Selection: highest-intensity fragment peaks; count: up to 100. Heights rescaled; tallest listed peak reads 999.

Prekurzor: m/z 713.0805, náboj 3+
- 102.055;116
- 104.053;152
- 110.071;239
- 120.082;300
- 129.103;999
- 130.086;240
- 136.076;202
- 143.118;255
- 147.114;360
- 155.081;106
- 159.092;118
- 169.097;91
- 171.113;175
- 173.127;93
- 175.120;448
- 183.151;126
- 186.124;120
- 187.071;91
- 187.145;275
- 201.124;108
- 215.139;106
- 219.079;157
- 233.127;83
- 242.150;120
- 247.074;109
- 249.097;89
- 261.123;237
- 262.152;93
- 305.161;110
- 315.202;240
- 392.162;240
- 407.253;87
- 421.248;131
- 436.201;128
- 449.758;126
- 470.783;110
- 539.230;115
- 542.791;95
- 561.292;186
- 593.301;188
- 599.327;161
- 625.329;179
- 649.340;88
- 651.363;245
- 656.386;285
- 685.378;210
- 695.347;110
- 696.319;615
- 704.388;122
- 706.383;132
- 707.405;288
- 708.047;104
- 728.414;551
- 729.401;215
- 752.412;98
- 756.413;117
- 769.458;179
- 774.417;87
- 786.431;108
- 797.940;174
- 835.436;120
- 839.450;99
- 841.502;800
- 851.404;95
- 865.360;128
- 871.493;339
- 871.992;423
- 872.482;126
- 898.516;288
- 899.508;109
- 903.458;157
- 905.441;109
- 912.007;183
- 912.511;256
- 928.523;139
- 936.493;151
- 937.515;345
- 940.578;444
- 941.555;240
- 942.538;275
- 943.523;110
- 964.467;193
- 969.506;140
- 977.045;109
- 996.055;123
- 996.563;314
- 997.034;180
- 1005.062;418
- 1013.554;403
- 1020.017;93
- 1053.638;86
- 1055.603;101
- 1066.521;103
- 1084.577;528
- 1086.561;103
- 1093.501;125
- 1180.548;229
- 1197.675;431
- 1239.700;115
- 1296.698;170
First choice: KGPIFANIVLADEINRAPAK
Confidence: very strong
Molecular formula: C97H161N27O27
Monoisotopic mass: 2136.2055 Da
Mass error: +6.6 ppm
Share of listed intensity explained: 48%
Precursor neutral mass: 2136.220 Da
Assignments: 102.055 [E immonium] | 120.082 [F immonium] | 129.103 [y1-H2O] | 130.086 [y1-NH3] | 147.114 [y1] | 169.097 [b2-NH3] | 186.124 [b2] | 201.124 [y2-NH3] | 315.202 [y3] | 421.248 [b8^2] | 449.758 [y8^2] | 470.783 [b9^2] | 542.791 [y10^2] | 599.327 [y11^2] | 656.386 [y6] | 707.405 [parent-NH3^3] | 728.414 [b7] | 769.458 [y7] | 797.940 [y15^2] | 841.502 [b8] | 871.493 [y16^2] | 871.992 [y16^2+i] | 898.516 [y8] | 912.007 [b17^2] | 912.511 [b17^2+i] | 940.578 [b9] | 996.055 [b19^2] | 996.563 [y19-NH3^2] | 1005.062 [y19^2] | 1013.554 [y9] | 1053.638 [b10] | 1084.577 [y10] | 1197.675 [y11] | 1239.700 [b12]

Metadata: Sample details: material: cells; genotype: wild type; treatment: electron donor: methanol; dose: 20 mM; medium: sulfate basal medium with cobalt and vitamin B12; time: mid-exponential phase. Enzymatic digestion was performed using trypsin. MS/MS on Orbitrap Exploris 480, fragmentation by HCD.